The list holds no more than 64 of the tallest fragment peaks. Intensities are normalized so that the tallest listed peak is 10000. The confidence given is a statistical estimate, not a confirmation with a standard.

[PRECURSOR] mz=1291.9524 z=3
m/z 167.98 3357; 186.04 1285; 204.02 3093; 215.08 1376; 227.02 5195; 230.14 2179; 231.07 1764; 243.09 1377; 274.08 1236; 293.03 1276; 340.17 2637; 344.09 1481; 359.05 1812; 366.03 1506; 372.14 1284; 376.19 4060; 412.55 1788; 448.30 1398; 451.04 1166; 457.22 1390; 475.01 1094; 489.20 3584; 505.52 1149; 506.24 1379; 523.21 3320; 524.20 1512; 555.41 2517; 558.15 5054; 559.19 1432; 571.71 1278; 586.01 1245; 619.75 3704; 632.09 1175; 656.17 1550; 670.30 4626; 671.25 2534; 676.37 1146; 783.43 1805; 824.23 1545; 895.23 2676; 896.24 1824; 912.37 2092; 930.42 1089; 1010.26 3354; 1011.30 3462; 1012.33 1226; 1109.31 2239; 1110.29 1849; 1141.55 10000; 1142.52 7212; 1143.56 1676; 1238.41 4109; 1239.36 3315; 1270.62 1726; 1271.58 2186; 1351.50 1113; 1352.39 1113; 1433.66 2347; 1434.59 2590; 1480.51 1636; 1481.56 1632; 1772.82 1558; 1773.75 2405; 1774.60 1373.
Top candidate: [TMT6plex]-GSDS[Phospho]PAADVEIEYVTEEPEIYEPNFIFFK[TMT6plex] [98%]
Molecular formula: C170[13C]8H260N33[15N]2O59P
Calculated monoisotopic mass: 3872.8367 Da
Intensity explained: 67%
Backbone bonds with an ion: 18 of 28
Species: Homo sapiens
Neutral mass: 3872.835 Da
Order not fixed by the main ion series: G1-D3, P5-A6, Y13-E17, P18-I20, P23-N24
Annotated peaks: y1-17 (359.05) | y1 (376.19) | b6^2 (412.55) | b7^2 (448.30) | b3 (489.20) | y2 (523.21) | y2 M+1 (524.20) | b4-98 (558.15) | b4-98 M+1 (559.19) | b10^2 (619.75) | b4 (656.17) | y3 (670.30) | y3 M+1 (671.25) | b11^2 (676.37) | y4 (783.43) | b6 (824.23) | b7 (895.23) | b7 M+1 (896.24) | b8-98 (912.37) | y5 (930.42) | b8 (1010.26) | b9-98 (1011.30) | b9-98 M+1 (1012.33) | b9 (1109.31) | b9 M+1 (1110.29) | y7 (1141.55) | y7 M+1 (1142.52) | b10 (1238.41) | b10 M+1 (1239.36) | y8 (1270.62) | b11 (1351.50) | b11 M+1 (1352.39) | y9 (1433.66) | y9 M+1 (1434.59) | b12 (1480.51) | b12 M+1 (1481.56) | y12 (1772.82)

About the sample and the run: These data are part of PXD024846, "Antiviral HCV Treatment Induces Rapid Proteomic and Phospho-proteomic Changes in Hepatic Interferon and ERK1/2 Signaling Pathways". The sample under study is from Homo sapiens. Sample conditions: material: liver biopsy; clinical group: chronic hepatitis C virus infection; treatment: before and after direct-acting antiviral therapy mixed in TMT plex. Measured on Orbitrap Fusion. Fragment masses are of low resolution, good to about 0.5 m/z.